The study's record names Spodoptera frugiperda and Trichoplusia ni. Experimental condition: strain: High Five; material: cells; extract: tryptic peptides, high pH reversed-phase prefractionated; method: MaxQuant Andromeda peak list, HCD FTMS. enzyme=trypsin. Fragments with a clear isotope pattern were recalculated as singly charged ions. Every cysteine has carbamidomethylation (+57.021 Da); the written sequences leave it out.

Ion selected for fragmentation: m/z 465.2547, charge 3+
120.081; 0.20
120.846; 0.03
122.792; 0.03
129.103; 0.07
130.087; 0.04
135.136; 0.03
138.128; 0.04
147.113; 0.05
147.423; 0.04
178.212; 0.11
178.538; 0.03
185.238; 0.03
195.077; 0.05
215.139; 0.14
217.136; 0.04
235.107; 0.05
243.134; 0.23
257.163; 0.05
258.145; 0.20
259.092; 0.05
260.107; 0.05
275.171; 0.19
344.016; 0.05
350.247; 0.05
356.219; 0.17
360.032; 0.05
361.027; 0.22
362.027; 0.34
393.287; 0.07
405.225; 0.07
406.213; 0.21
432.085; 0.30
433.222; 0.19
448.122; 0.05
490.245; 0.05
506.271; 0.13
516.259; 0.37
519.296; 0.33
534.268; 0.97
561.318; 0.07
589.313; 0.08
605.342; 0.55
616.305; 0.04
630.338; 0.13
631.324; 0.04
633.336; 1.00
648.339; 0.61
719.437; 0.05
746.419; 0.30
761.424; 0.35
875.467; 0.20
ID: RFETVLELMQK
Confidence: 0.99
PTMs: none
Chemical formula: C62H104N16O18S
Explained intensity: 76%
Bonds covered: 8 of 10
Protein: Peroxin-19 (LOC113502380, A0A7E5WH76)
Position in protein: 248-258
Stretches of unproven order: R1-E3
Interpreted peaks: 147.113: y1; 275.171: y2; 406.213: y3; 519.296: y4; 648.339: y5; 761.424: y6; 433.222: b3; 534.268: b4; 633.336: b5; 746.419: b6; 875.467: b7; 129.103: y1-H2O; 130.087: y1-NH3; 257.163: y2-H2O; 258.145: y2-NH3; 516.259: b4-H2O; 616.305: b5-NH3; 405.225: a3; 506.271: a4; 605.342: a5; 215.139: LE-CO internal; 243.134: LE internal; 260.107: MQ internal; 356.219: LEL internal; 120.081: Imm-F